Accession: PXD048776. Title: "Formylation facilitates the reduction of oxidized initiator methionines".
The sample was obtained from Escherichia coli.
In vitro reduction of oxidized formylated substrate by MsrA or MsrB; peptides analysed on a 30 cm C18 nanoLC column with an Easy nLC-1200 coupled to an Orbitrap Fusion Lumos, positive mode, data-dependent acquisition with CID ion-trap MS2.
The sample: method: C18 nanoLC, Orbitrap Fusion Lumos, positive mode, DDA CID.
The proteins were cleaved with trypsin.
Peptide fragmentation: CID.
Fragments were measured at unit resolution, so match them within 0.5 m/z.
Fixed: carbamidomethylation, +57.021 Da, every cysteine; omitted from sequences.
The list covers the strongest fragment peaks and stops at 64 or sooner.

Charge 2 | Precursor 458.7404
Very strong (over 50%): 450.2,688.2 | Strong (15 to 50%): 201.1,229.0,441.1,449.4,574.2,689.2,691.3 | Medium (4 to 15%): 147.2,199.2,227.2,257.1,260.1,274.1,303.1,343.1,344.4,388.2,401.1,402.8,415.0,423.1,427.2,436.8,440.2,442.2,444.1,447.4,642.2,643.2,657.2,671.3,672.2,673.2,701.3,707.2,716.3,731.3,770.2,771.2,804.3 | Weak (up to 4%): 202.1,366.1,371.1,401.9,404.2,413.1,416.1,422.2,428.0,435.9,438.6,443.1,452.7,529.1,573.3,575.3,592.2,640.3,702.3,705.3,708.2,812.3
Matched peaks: y6+ = 688.2, precursor-H2O++ = 449.4, a2+ = 201.1, y6+ isotope = 689.2, b2+ = 229.0, y5+ = 574.2, b4-H2O+ = 440.2, y2+ = 260.1, b7+ = 770.2, b6+ = 657.2, b3+ = 343.1, b7+ isotope = 771.2, y3+ = 388.2, y3-NH3+ = 371.1, y5+ isotope = 575.3, b5+ = 529.1
Call: DLNDAQLK, probability 99%
Mass error: +0.1 ppm
Share of listed intensity explained: 45%
Backbone bonds with an ion: 5 of 7
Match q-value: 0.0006
Order taken from the database: D1-L2, D4-A5